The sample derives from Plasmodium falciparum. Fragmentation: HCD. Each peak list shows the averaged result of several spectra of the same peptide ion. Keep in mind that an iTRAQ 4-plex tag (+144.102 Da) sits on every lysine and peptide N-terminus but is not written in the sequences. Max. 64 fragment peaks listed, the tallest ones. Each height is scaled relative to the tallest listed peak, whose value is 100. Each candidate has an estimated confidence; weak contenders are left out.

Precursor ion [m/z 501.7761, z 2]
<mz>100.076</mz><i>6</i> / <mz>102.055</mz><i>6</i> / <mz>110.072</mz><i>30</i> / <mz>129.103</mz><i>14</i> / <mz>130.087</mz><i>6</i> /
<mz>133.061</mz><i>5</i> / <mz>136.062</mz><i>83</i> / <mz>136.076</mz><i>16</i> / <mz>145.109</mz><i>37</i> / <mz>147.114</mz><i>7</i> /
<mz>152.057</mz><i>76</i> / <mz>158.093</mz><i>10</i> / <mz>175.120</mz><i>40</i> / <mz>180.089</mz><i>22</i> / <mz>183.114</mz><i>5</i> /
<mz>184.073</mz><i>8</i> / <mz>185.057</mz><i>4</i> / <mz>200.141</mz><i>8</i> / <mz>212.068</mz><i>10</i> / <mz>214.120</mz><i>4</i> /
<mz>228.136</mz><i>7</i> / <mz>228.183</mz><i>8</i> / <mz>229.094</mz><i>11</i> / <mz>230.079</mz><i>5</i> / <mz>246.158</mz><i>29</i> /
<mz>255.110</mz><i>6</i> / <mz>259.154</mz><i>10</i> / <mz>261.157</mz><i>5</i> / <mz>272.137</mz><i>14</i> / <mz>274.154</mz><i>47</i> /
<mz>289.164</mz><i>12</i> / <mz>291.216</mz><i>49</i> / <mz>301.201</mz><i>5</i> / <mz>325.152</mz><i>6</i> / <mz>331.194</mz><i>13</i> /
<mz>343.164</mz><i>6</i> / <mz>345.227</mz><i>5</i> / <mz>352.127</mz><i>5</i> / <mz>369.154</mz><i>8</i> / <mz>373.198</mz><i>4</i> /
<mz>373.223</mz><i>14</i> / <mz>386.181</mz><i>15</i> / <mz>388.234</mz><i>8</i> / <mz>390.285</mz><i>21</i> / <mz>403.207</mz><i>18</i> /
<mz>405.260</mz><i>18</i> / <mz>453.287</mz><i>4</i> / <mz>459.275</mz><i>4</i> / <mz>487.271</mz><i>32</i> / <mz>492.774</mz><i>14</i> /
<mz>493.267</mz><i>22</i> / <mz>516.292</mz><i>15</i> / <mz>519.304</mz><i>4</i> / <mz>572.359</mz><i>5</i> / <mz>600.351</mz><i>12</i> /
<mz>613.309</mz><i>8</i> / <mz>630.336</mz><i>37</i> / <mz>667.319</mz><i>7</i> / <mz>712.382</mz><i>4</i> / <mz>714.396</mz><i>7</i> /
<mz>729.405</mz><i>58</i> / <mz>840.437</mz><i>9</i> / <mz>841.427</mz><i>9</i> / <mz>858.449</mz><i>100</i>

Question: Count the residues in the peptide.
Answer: It contains 7 residues.

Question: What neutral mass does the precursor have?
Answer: That works out to 1001.538 Da: (m/z − 1.00728) × 2.

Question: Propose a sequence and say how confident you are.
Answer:
* EVNINNR (high)

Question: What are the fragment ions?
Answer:
102.055 imm. E
145.109 intact tag
158.093 y1-NH3+
175.120 y1+
246.158 a1+
272.137 y2-NH3+
274.154 b1+
289.164 y2+
345.227 a2+
373.223 b2+
386.181 y3-NH3+
403.207 y3+
459.275 a3+
487.271 b3+
492.774 precursor-H2O++
493.267 precursor-NH3++
516.292 y4+
572.359 a4+
600.351 b4+
613.309 y5-NH3+
630.336 y5+
712.382 y6-NH3+
714.396 b5+
729.405 y6+

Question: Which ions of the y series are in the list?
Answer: y1, y2, y3, y4, y5 and y6.